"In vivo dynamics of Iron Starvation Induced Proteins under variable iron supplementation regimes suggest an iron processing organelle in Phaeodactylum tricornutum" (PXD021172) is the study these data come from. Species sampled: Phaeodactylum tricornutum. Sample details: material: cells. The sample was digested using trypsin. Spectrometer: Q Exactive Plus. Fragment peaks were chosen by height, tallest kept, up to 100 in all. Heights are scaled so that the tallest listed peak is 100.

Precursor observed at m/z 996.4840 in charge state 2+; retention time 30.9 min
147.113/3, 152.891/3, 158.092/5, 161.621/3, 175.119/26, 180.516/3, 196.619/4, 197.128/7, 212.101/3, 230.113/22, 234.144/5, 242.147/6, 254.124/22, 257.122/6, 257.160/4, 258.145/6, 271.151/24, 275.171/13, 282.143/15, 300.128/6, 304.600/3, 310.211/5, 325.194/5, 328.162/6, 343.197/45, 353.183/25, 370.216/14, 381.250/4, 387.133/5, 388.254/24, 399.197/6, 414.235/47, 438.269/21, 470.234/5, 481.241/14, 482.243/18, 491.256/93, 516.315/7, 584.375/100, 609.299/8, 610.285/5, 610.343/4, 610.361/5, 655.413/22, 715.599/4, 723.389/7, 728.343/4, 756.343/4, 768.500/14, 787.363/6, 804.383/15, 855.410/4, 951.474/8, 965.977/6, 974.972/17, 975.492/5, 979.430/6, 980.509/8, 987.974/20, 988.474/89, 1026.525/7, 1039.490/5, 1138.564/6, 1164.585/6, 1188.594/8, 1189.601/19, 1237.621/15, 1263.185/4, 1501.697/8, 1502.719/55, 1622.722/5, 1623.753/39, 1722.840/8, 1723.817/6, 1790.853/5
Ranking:
  NRVPC[Carbamidomethyl]EVVAYPTDTSGAR: 90%
PTMs: carbamidomethylation on C5
Formula: C83H134N26O29S
Monoisotopic mass: 1990.9531 Da
Precursor error: +0.2 ppm
Share of listed intensity explained: 25%
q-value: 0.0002
Residues the ladder does not order: N1-R2, P4-E6, V8-Y10, P11-D13, T14-A17
Explained peaks: 491.256 y5+, 175.119 y1+, 271.151 b2+, 254.124 b2-NH3+, 987.974 parent-NH3++, 804.383 y8+, 370.216 b3+, 1188.594 b10+, 1501.697 b13+, 609.299 b5-H2O+, 787.363 y8-NH3+, 387.133 internal-PC[Carbamidomethyl]E, 158.092 y1-NH3+, 1622.722 y15+, 610.285 b5-NH3+, 756.343 b6+, 855.410 b7+